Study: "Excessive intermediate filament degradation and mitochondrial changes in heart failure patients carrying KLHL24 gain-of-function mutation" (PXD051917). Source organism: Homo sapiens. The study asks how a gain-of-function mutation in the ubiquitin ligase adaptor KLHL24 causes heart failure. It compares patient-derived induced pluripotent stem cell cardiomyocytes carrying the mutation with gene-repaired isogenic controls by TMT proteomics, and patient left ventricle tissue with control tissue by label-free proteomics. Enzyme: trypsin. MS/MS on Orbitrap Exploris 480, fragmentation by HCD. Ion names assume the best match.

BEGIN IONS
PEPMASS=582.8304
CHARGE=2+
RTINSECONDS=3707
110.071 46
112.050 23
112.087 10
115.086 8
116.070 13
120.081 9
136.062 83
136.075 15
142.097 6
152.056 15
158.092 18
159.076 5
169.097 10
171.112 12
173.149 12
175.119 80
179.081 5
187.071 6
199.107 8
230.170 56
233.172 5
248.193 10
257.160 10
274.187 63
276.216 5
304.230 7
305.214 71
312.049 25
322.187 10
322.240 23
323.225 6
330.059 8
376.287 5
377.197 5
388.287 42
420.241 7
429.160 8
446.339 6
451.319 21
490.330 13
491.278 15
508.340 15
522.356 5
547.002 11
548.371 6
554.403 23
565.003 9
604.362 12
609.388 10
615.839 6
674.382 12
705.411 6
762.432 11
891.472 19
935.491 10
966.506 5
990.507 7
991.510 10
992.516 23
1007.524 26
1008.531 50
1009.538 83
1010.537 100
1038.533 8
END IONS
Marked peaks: 175.119 -> y1 +R | 274.187 -> y2 +V | 674.382 -> y6 | 491.278 -> b2 +[TMTpro]-GE | 604.362 -> b3 +I | 705.411 -> b4 +T | 762.432 -> b5 +G | 891.472 -> b6 +E | 158.092 -> y1-17 | 257.160 -> y2-17 | 112.087 -> immonium R-17 | 305.214 -> whole tag
Interpretation: [TMTpro]-GEITGEVR, probability 0.50; or [TMTpro]-GELTGEVR, probability 0.50
The sequence fits with Ile and with Leu.
Precursor neutral mass: 1163.646 Da